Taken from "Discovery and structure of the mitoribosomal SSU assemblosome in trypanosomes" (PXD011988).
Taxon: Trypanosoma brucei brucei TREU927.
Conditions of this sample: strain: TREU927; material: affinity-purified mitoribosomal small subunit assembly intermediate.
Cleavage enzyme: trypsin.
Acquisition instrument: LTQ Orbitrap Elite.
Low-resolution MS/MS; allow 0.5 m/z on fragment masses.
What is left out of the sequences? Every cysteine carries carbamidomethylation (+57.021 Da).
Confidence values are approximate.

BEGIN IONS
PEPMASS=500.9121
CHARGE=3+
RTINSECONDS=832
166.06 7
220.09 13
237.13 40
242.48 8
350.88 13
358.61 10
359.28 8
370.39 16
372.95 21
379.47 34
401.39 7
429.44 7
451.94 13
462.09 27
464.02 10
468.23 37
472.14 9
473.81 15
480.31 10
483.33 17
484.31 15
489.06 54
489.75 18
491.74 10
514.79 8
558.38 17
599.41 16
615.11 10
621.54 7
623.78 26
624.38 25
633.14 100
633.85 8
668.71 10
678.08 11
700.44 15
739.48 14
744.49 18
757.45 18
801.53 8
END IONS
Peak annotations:
237.13: b2
350.88: y6++
370.39: y7-H2O++
372.95: b6++
379.47: y7++
401.39: b7++
451.94: b8++
468.23: y12+++
483.33: b4-H2O
484.31: y4
558.38: b5
599.41: y5
621.54: b11++
633.14: y11++
678.08: b12++
700.44: y6
739.48: y7-H2O
744.49: b6
757.45: y7
801.53: b7
What it could be:
1) VHYTGWGTDSHLK	confident
Mass error: -0.8 ppm; Explained intensity: 60%; From protein: Uncharacterized protein (Tb08.29O9.64, Q580I0)